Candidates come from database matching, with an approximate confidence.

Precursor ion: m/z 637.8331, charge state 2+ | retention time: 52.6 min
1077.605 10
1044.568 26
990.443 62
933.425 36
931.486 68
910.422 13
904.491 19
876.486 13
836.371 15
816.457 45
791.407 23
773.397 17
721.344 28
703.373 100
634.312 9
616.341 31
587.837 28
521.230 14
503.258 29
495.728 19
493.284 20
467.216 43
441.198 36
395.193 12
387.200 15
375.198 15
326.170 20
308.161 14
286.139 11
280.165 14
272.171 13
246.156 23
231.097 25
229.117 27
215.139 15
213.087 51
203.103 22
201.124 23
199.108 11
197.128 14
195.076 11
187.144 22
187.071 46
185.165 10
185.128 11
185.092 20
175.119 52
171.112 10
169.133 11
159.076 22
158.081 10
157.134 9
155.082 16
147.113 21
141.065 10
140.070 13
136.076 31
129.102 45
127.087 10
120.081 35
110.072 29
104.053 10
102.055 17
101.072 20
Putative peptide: ETLDLSLQEAR 99%
Chemical formula: C53H91N15O21
Share of listed intensity explained: 38%
Bonds covered: 9 of 10
Species: Myxococcus xanthus
Interpreted peaks: 101.072 (imm Q), 102.055 (a1), 175.119 (y1), 203.103 (a2), 213.087 (b2-H2O), 231.097 (b2), 246.156 (y2), 326.170 (b3-H2O), 375.198 (y3), 441.198 (b4-H2O), 503.258 (y4), 616.341 (y5), 703.373 (y6), 816.457 (y7), 931.486 (y8), 1044.568 (y9)

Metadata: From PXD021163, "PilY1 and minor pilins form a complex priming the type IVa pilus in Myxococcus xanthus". The sample derives from Myxococcus xanthus DK 1622. Conditions of this sample: strain: DK1622 derivative. Digestion: trypsin. Acquired on Q Exactive.